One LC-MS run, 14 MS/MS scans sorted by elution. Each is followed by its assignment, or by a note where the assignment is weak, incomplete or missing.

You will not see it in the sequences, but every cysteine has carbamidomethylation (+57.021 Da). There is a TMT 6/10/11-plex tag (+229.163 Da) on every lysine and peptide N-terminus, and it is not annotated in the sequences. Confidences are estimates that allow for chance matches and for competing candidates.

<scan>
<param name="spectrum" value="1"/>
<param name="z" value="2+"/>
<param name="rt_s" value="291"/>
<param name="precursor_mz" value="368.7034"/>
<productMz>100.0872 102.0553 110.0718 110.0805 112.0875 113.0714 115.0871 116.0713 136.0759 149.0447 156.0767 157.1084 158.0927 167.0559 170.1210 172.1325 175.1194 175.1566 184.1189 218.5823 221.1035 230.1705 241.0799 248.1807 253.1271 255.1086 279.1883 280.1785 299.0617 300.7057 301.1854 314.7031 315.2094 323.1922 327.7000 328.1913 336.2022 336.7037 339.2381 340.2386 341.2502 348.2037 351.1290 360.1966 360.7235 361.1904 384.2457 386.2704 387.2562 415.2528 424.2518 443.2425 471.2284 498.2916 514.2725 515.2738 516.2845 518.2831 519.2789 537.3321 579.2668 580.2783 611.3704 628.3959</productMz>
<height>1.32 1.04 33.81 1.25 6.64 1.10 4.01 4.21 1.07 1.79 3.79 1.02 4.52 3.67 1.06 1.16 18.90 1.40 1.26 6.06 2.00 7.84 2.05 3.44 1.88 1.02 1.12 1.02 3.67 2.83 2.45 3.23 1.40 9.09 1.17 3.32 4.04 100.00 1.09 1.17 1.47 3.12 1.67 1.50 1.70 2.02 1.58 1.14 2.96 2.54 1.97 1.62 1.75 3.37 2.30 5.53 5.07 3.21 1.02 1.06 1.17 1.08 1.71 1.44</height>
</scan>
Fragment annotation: -
Assignment: unidentified
Precursor neutral mass: 735.392 Da

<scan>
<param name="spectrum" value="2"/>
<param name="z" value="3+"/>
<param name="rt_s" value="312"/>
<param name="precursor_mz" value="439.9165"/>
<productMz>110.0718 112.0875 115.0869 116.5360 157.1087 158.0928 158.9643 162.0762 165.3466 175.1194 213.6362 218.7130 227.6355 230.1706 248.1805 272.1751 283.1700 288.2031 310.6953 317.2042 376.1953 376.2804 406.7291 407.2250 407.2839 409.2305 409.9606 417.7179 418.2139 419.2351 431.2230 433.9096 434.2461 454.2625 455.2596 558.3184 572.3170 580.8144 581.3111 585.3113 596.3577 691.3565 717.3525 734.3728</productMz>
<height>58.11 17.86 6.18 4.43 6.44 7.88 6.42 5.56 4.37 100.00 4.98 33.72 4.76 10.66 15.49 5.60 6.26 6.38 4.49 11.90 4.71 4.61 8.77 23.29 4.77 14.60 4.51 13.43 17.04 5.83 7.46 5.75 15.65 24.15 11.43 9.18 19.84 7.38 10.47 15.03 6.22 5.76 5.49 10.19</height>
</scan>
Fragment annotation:
175.12,y1
409.23,y3
283.17,y4^2
317.20,b1
454.26,b2
227.64,b2^2
455.26,b6^2
572.32,b8^2
157.11,y1-H2O
158.09,y1-NH3
734.37,y6-NH3
433.91,p-H2O^3
434.25,p-NH3^3
110.07,imm H
112.09,imm R-NH3
230.17,whole tag
Assignment: SHLGERPHR
Confidence: medium
Precursor neutral mass: 1316.728 Da

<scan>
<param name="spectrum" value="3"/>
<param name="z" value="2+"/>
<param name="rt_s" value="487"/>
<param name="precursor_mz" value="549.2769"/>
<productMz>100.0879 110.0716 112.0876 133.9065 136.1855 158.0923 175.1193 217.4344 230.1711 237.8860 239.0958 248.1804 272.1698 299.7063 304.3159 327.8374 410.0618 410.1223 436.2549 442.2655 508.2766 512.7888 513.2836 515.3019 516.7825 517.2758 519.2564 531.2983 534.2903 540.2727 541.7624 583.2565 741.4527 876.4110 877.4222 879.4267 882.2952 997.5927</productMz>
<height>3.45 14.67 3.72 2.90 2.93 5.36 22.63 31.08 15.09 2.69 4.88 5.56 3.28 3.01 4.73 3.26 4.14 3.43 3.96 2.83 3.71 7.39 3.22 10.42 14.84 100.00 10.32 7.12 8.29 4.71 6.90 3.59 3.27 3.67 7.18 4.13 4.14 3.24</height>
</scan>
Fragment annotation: -
Assignment: not identified
Precursor neutral mass: 1096.539 Da

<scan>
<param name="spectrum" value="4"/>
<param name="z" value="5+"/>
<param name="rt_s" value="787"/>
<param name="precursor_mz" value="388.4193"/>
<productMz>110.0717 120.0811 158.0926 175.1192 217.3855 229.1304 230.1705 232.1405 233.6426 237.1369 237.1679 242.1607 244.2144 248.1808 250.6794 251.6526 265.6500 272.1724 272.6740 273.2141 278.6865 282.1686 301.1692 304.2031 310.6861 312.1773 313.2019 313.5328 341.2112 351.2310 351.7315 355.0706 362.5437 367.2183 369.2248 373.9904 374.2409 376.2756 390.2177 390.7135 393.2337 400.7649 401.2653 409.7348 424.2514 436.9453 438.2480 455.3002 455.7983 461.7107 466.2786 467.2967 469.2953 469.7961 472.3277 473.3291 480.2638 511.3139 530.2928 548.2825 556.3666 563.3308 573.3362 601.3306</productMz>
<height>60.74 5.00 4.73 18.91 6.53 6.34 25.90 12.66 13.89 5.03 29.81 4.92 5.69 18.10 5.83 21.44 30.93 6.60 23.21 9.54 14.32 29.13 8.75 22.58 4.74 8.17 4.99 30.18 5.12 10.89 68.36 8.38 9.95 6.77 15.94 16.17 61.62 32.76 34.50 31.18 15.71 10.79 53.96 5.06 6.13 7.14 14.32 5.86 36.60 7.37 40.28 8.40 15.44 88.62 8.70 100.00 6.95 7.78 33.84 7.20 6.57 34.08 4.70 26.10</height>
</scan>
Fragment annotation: -
Assignment: unidentified
Precursor neutral mass: 1937.060 Da

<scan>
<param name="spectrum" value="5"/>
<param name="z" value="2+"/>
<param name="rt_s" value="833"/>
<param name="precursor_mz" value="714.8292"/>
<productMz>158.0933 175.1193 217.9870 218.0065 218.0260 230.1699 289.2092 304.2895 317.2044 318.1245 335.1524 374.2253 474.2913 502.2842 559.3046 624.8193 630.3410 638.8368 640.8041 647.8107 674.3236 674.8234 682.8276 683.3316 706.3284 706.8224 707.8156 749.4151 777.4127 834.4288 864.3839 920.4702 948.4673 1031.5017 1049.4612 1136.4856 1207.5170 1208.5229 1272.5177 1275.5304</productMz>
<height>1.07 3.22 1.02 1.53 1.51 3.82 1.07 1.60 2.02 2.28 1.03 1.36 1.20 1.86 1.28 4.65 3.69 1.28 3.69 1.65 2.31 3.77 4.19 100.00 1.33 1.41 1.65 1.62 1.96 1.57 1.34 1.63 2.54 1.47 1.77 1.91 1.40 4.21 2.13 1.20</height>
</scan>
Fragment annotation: -
Assignment: no reliable match
Precursor neutral mass: 1427.644 Da

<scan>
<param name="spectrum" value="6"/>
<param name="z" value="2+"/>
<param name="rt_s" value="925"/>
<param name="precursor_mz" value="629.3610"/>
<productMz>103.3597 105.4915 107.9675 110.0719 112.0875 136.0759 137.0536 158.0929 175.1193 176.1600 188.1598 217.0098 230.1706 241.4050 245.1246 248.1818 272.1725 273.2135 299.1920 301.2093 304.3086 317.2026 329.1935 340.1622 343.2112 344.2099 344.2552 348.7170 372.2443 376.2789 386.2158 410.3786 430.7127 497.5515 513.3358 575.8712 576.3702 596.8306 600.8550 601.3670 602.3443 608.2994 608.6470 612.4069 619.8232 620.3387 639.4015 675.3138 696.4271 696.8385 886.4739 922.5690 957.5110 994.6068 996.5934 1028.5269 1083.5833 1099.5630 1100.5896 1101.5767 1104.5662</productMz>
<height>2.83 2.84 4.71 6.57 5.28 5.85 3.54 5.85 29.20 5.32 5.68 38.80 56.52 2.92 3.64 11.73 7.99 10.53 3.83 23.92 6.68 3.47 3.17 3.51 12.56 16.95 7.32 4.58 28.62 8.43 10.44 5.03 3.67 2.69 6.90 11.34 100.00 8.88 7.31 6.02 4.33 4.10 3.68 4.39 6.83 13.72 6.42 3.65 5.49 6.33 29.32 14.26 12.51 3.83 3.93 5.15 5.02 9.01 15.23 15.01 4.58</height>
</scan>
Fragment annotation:
175.12,y1
886.47,y10
957.51,y11
301.21,b1
372.24,b2
639.40,b5
696.43,b6
158.09,y1-NH3
245.12,y2-NH3
273.21,a1
112.09,imm R-NH3
230.17,whole tag
Assignment: AAPVAGAASASR
Confidence: medium
Precursor neutral mass: 1256.707 Da

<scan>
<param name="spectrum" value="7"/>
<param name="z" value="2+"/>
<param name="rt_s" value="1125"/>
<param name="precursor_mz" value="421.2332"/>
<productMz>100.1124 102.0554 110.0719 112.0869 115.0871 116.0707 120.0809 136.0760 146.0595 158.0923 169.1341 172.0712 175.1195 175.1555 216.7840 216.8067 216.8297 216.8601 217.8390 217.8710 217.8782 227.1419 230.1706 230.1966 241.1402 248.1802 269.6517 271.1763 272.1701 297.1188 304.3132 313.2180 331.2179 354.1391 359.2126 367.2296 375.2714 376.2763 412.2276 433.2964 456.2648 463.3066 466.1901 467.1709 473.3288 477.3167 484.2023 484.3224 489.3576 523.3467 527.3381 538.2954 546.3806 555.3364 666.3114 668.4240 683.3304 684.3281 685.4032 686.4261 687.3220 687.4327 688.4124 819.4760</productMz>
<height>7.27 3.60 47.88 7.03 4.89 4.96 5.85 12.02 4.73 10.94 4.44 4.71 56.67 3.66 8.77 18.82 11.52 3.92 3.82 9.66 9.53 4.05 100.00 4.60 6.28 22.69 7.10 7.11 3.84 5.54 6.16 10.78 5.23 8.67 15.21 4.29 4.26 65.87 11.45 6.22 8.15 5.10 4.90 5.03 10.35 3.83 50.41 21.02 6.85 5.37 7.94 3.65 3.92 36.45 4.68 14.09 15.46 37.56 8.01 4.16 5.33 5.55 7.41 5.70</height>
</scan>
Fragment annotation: -
Assignment: no peptide assigned
Precursor neutral mass: 840.452 Da

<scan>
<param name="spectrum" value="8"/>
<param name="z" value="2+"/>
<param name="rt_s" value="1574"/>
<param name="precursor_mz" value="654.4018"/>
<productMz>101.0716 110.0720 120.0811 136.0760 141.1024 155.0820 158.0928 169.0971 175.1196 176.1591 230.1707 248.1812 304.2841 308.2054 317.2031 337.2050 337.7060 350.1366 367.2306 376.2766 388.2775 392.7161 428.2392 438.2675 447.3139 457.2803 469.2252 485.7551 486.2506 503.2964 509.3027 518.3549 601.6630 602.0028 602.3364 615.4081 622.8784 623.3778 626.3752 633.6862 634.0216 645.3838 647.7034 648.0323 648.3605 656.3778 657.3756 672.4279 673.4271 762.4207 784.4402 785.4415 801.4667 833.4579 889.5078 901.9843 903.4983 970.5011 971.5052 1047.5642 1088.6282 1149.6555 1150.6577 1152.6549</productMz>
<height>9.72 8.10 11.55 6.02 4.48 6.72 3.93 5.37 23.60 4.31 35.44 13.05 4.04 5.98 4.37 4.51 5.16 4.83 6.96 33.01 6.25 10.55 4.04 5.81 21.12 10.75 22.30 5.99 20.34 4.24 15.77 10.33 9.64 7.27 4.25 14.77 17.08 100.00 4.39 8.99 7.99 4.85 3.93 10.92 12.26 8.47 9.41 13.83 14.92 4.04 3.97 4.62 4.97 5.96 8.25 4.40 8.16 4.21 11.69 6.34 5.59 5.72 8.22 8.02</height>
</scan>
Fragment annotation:
376.28,y1
317.20,b1
762.42,b6
833.46,b7
645.38,p-H2O^2
230.17,whole tag
Assignment: SSSSLAAVK
Confidence: medium
Precursor neutral mass: 1306.789 Da

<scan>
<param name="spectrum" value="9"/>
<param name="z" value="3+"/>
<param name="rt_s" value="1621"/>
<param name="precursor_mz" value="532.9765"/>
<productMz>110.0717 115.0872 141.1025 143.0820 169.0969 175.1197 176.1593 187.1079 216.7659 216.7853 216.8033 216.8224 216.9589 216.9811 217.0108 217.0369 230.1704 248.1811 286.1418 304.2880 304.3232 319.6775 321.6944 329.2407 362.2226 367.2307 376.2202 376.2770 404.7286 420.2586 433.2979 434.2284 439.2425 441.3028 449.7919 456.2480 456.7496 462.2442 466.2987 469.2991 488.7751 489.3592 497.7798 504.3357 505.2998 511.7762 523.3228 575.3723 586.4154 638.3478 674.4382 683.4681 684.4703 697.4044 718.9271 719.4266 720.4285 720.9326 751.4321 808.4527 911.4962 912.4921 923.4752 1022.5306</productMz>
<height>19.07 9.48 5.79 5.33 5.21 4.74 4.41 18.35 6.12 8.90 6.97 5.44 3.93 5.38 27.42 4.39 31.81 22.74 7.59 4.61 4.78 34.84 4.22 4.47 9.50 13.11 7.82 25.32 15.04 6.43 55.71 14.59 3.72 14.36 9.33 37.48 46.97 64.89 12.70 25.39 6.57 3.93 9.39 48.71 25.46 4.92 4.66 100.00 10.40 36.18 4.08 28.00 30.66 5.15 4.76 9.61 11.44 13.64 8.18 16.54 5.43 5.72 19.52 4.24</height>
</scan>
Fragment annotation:
376.28,y1
433.30,y2
504.34,y3
575.37,y4
674.44,y5
923.48,b5
462.24,b5^2
511.78,b6^2
230.17,whole tag
Assignment: FCRMVVAAGK
Confidence: medium
Precursor neutral mass: 1595.908 Da

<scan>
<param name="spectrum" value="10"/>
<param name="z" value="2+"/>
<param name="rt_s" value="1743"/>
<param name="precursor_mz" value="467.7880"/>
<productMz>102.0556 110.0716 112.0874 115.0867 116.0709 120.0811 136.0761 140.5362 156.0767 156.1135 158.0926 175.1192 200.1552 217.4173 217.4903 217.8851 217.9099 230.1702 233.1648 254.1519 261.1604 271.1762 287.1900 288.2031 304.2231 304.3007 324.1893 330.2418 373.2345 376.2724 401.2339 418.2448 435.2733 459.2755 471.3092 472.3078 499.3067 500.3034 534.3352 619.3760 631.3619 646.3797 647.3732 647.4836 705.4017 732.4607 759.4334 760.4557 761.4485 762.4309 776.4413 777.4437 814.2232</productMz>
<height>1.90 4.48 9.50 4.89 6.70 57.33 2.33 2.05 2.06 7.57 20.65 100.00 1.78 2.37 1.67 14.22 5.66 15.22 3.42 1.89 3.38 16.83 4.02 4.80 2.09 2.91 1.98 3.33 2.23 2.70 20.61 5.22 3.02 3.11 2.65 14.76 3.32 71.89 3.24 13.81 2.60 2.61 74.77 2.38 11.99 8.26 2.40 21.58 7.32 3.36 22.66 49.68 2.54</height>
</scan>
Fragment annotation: -
Assignment: none found
Precursor neutral mass: 933.561 Da

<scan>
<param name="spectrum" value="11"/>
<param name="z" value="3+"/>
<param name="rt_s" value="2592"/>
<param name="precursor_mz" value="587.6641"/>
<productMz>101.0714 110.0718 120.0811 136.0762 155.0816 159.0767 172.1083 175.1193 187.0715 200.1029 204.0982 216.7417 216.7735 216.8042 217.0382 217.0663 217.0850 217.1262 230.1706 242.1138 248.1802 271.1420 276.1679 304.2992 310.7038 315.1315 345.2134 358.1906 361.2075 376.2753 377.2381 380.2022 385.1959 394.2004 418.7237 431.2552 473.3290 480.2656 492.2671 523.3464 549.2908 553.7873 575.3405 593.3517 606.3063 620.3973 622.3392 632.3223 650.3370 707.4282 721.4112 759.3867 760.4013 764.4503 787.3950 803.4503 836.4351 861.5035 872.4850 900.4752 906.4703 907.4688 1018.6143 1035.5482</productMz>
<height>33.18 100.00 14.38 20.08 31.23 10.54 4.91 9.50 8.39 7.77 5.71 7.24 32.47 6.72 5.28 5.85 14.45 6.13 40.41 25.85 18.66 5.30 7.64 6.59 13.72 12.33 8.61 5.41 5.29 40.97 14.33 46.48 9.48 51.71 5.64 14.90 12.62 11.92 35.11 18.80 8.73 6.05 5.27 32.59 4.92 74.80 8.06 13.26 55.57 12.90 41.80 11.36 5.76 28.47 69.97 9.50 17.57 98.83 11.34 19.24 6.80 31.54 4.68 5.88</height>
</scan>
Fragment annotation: -
Assignment: no confident match
Precursor neutral mass: 1759.970 Da

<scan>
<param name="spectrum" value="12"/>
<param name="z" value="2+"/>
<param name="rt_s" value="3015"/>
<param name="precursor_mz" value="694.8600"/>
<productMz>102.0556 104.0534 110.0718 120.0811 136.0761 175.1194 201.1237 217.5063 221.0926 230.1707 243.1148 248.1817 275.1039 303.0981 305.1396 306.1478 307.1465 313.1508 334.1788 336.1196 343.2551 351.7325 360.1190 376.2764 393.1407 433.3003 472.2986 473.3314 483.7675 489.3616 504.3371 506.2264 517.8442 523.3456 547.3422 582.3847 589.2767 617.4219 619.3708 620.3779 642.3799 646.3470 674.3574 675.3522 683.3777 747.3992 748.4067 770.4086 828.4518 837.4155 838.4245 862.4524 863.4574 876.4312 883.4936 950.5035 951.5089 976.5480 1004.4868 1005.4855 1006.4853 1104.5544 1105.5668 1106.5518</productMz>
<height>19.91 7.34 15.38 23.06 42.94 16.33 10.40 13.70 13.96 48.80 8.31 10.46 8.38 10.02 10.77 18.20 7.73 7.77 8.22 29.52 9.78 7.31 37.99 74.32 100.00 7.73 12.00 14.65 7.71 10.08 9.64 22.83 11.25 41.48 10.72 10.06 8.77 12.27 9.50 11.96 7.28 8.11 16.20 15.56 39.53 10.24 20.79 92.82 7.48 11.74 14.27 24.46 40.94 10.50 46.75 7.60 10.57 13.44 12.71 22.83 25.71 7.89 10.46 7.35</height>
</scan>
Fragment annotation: -
Assignment: unknown
Precursor neutral mass: 1387.705 Da

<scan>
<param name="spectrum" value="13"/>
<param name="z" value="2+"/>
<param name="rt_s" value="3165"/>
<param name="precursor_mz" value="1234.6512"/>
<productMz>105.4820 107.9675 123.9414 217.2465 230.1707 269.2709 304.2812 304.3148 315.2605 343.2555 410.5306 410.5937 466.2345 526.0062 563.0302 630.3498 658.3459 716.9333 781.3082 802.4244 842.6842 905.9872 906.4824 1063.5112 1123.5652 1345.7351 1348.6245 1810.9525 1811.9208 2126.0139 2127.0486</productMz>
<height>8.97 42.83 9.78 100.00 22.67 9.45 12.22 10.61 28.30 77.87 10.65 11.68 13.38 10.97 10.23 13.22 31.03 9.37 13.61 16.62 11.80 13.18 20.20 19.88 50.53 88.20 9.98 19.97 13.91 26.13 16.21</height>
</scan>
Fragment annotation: -
Assignment: unassigned
Precursor neutral mass: 2467.288 Da

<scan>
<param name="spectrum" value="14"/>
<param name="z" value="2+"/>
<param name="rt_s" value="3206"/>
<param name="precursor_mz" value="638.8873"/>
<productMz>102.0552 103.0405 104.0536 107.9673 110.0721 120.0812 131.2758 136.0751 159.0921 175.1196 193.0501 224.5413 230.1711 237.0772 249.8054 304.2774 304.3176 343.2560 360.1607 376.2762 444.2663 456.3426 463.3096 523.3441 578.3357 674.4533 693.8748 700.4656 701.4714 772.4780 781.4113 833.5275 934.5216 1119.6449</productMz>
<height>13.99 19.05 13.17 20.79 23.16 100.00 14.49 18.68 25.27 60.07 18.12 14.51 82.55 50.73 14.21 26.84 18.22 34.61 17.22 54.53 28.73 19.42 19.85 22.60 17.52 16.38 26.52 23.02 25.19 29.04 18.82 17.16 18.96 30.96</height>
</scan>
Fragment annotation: -
Assignment: unidentified
Precursor neutral mass: 1275.760 Da

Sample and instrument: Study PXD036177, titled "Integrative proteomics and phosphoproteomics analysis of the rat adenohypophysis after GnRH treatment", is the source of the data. The sample comes from Rattus norvegicus. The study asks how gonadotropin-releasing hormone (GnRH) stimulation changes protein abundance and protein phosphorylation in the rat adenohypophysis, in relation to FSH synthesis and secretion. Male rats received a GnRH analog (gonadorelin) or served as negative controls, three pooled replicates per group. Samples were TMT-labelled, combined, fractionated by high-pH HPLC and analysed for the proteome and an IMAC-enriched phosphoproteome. The protease used was trypsin. MS2 spectra: HCD, acquired on Q Exactive HF.